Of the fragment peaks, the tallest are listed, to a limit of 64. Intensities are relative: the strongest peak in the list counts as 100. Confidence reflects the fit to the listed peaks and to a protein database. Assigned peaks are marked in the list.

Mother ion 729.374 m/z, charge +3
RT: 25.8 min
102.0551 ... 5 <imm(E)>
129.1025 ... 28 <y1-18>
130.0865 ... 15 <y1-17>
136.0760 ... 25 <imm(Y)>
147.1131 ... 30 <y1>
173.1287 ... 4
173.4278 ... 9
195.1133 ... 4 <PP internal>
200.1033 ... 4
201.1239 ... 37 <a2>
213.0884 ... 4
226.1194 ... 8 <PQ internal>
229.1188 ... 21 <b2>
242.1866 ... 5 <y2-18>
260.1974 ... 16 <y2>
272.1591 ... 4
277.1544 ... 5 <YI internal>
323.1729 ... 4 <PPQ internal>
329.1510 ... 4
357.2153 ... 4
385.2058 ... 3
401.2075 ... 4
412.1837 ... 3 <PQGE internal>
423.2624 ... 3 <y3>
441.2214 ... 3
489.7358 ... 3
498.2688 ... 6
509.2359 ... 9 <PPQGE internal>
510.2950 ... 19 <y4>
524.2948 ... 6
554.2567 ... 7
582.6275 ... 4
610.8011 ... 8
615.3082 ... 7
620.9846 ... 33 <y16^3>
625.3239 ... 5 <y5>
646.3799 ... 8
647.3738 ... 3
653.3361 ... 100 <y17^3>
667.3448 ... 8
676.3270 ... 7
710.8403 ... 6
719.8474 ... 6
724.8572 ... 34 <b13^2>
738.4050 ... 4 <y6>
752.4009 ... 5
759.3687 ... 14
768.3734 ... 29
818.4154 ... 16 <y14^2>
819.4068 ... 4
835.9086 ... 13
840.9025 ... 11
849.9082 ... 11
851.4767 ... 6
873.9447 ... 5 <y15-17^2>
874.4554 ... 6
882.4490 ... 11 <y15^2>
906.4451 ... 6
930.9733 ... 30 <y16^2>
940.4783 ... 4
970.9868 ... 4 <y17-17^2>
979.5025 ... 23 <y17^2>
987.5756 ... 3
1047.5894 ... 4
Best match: VEPPQGEPTRDEIIDSYIK, secure
Molecular formula: C96H152N24O34
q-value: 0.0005
Specificity: one end was not made by the enzyme
Order not fixed by the main ion series: V1-E2, G6-I13

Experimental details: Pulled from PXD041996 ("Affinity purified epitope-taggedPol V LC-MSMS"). The sample is from Arabidopsis thaliana. The sample: strain: T87 cell line; material: cultured cells; genotype: stably expressing 3xFLAG-10xHis-NRPE1 and GFP; extract: anti-FLAG affinity purified Pol V complex; medium: JPL3 medium. Enzyme used for proteolysis: trypsin. Instrument = Q Exactive; fragmentation = HCD.